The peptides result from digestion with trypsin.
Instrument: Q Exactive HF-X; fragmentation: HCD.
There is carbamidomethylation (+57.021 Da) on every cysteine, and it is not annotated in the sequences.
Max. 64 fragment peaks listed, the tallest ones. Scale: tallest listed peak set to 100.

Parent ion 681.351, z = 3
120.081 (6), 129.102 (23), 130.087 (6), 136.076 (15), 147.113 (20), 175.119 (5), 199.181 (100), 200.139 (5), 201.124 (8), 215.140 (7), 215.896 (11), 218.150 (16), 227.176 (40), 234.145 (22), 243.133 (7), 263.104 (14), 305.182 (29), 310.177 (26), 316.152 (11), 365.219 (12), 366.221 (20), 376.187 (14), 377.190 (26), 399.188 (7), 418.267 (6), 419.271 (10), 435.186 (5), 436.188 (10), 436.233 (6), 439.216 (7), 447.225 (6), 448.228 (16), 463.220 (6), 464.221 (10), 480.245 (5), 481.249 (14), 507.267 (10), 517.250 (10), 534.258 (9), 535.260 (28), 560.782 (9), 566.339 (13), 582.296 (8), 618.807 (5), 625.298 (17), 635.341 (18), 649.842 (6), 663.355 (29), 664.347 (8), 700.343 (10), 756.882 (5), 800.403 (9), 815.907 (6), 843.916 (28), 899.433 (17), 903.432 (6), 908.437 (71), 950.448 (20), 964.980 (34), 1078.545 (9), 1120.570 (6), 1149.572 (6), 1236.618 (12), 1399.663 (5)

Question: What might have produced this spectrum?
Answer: ILESSLYSAKGEEPVEYK 99%

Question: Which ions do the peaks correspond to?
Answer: y1-H2O 129.102; y1-NH3 130.087; immonium Y 136.076; y1 147.113; a2 199.181; internal AK 200.139; internal SL 201.124; internal LE-CO 215.140; b2 227.176; internal LE 243.133; y2 310.177; y3 439.216; y11^2+ 618.807; y5 635.341; y12^2+ 700.343; y13^2+ 756.882; y14^2+ 800.403; y15^2+ 843.916; y16-H2O^2+ 899.433; y16^2+ 908.437; y8 950.448; y17^2+ 964.980; y9 1078.545; y10 1149.572; y11 1236.618; y12 1399.663

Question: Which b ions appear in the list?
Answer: b2.